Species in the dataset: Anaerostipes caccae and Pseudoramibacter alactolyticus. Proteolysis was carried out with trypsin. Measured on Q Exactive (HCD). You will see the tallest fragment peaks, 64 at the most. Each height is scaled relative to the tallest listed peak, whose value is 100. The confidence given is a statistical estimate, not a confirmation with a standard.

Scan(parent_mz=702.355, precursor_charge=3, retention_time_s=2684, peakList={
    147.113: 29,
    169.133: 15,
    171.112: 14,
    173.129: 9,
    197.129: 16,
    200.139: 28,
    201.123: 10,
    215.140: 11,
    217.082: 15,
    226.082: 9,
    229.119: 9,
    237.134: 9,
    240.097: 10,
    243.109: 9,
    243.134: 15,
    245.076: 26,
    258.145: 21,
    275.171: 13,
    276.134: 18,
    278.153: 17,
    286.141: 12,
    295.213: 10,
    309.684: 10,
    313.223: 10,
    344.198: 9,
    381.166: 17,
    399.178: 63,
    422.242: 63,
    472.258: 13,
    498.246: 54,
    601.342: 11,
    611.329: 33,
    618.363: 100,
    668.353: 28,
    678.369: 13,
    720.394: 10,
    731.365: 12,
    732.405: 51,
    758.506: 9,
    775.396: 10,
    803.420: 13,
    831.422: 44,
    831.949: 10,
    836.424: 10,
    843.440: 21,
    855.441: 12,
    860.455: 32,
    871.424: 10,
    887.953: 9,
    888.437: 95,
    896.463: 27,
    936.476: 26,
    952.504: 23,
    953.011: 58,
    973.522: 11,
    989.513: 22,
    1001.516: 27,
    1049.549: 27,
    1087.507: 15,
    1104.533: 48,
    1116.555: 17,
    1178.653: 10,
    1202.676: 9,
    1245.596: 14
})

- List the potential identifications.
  {"NFHVLGYGIDEQNPVFQK": "99%"}

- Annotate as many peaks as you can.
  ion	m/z
y1	147.11
int PV-CO	169.13
int LG	171.11
int PV	197.13
int ID-CO	201.12
int DE-CO	217.08
int ID	229.12
int HV	237.13
int QN	243.11
int DE	245.08
y2-NH3	258.15
y2	275.17
int FQ	276.13
int GID	286.14
y5++	309.68
int PVF	344.20
b3-H2O	381.17
b3	399.18
y3	422.24
int PVFQ	472.26
b4	498.25
y5-NH3	601.34
b5	611.33
y5	618.36
b6	668.35
y6	732.41
a7	803.42
b7	831.42
y7-NH3	843.44
y7	860.46
b8	888.44
a9	973.52
y8	989.51
b9	1001.52
y9-NH3	1087.51
y9	1104.53
b10	1116.56
b11	1245.60

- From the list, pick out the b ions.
  b3, b4, b5, b6, b7, b8, b9, b10 and b11.

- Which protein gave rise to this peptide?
  PHP domain protein (ANACAC_02841, B0MH79, Anaerostipes caccae), residues 81 to 98.

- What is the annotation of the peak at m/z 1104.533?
  mz=1104.533; ion=y9; description=the last 9 residues (DEQNPVFQK), charge 1+